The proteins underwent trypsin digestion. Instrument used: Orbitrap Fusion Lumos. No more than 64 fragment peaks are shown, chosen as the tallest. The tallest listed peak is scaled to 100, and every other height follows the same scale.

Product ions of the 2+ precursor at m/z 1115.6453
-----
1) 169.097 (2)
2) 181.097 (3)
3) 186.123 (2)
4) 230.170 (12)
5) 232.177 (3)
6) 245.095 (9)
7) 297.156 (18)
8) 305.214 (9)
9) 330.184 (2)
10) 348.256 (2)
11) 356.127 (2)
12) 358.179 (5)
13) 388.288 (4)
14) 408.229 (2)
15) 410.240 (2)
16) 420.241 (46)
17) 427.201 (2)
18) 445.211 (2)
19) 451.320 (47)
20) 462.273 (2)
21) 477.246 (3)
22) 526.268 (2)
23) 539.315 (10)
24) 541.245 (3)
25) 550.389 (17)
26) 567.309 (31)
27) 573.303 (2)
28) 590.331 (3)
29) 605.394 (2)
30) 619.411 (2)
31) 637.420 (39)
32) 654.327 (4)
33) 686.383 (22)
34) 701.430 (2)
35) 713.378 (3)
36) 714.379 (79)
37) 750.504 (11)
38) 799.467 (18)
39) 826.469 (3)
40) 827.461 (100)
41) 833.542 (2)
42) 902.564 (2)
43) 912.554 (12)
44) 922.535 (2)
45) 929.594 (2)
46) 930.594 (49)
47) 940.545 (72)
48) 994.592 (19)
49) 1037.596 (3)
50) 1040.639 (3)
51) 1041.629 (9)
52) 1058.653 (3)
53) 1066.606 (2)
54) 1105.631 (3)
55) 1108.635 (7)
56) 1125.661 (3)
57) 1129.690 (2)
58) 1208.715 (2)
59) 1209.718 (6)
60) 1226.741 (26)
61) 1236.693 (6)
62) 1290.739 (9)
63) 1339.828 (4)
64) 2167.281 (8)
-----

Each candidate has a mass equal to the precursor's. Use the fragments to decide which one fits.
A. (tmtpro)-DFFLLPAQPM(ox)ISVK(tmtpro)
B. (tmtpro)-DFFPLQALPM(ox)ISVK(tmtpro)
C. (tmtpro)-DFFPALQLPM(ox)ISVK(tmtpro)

(A)
b and y ion matches: 14 for A, 9 for B and 9 for C.

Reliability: 99%
Peak annotations: 169.097 = internal PA, 245.095 = internal PM(ox), 297.156 = internal PAQ, 305.214 = intact tag, 358.179 = internal PM(ox)I, 408.229 = internal FFL, 410.240 = internal LPAQ, 420.241 = b1, 445.211 = internal PM(ox)IS, 451.320 = y1, 539.315 = a2, 541.245 = internal PAQPM(ox), 550.389 = y2, 567.309 = b2, 619.411 = y3-H2O, 637.420 = y3, 654.327 = internal PAQPM(ox)I, 686.383 = a3, 714.379 = b3, 750.504 = y4, 799.467 = a4, 827.461 = b4, 833.542 = y5-CH4SO, 912.554 = a5, 922.535 = b5-H2O, 930.594 = y6-CH4SO, 940.545 = b5, 994.592 = y6, 1037.596 = b6, 1058.653 = y7-CH4SO, 1105.631 = y7-NH3, 1108.635 = b7, 1129.690 = y8-CH4SO, 1226.741 = y9-CH4SO, 1236.693 = b8, 1290.739 = y9, 1339.828 = y10-CH4SO